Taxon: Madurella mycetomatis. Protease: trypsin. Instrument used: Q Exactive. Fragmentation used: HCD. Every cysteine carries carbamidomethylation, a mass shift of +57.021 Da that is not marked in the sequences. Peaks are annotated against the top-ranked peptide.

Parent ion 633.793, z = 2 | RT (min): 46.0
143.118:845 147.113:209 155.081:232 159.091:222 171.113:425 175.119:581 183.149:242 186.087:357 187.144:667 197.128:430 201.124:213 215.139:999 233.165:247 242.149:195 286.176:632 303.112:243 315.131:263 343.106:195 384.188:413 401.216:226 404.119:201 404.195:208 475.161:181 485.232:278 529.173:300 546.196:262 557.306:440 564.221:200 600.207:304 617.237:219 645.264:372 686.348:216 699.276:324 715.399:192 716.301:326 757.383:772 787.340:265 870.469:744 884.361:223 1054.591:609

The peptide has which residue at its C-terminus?
Serine (S)

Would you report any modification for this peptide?
The answer is no.

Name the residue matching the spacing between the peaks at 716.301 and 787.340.
The spacing of 71.039 matches alanine (A), whose residue mass is 71.037.

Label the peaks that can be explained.
a2 = 143.118; b2 = 171.113; y2-H2O = 201.124; b3 = 242.149; CAA internal = 303.112; ANE internal = 315.131; NEC internal = 404.119; AANF internal = 404.195; ANEC internal = 475.161; b5 = 485.232; b6 = 645.264; b7-NH3 = 699.276; b7 = 716.301; b8 = 787.340; b9-NH3 = 884.361

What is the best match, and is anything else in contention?
AVANECAANFIS (almost certain)

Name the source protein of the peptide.
Cell division control protein 48 (MMYC01_207717, A0A175VYV0), residues 551 to 562.

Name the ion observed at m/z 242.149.
The ion observed at m/z 242.149 is b3. It represents the first 3 residues (AVA), charge 1+.

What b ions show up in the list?
b2, b3, b5, b6, b7 and b8.